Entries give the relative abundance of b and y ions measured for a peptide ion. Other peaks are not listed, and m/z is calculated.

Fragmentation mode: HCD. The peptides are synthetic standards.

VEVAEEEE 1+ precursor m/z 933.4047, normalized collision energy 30
148.06,18.0 [y1]
229.12,100.0 [b2]
277.10,18.0 [y2]
328.19,70.0 [b3]
399.22,35.0 [b4]
406.15,11.0 [y3]
528.27,23.0 [b5]
535.19,7.0 [y4]
606.23,5.0 [y5]
657.31,15.0 [b6]
705.29,8.0 [y6]
786.35,5.0 [b7]

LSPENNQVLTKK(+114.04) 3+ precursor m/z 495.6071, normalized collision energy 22
201.12,25.0 [b2]
261.16,3.0 [y1]
302.19,5.0 [y4^2]
351.73,2.0 [y5^2]
389.25,4.0 [y2]
427.22,1.0 [b4]
490.30,15.0 [y3]
529.80,1.0 [y8^2]
541.26,1.0 [b5]
594.32,1.0 [y9^2]
603.38,45.0 [y4]
642.85,100.0 [y10^2]
655.30,2.0 [b6]
686.36,13.0 [y11^2]
702.45,12.0 [y5]
783.36,9.0 [b7]
882.43,2.0 [b8]

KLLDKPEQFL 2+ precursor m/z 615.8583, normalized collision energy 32
132.10,18.9 [y1]
242.19,32.4 [b2]
279.17,62.1 [y2]
355.27,32.4 [b3]
407.23,10.8 [y3]
412.75,8.1 [b7^2]
470.30,51.3 [b4]
476.78,13.5 [b8^2]
550.31,29.7 [b9^2]
598.39,37.8 [b5]
633.32,97.3 [y5]
761.42,37.8 [y6]
824.49,27.0 [b7]
876.45,40.5 [y7]
952.55,37.8 [b8]
989.53,100.0 [y8]
1099.61,5.4 [b9]
1102.61,48.6 [y9]

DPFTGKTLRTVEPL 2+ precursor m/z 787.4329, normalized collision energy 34
132.10,10.0 [y1]
213.09,30.0 [b2]
229.15,100.0 [y2]
358.20,3.0 [y3]
360.16,21.0 [b3]
461.20,11.0 [b4]
508.78,2.0 [b9^2]
518.22,3.0 [b5]
528.82,2.0 [y9^2]
559.30,2.0 [b10^2]
607.86,5.0 [y11^2]
608.84,3.0 [b11^2]
673.36,11.0 [b12^2]
681.39,7.0 [y12^2]
714.41,8.0 [y6]
721.89,1.0 [b13^2]
729.92,26.0 [y13^2]
747.37,2.0 [b7]
827.50,11.0 [y7]
928.55,30.0 [y8]
1016.55,1.0 [b9]
1056.64,10.0 [y9]
1113.66,44.0 [y10]
1117.60,1.0 [b10]
1214.71,35.0 [y11]
1216.67,3.0 [b11]
1345.71,8.0 [b12]
1361.78,8.0 [y12]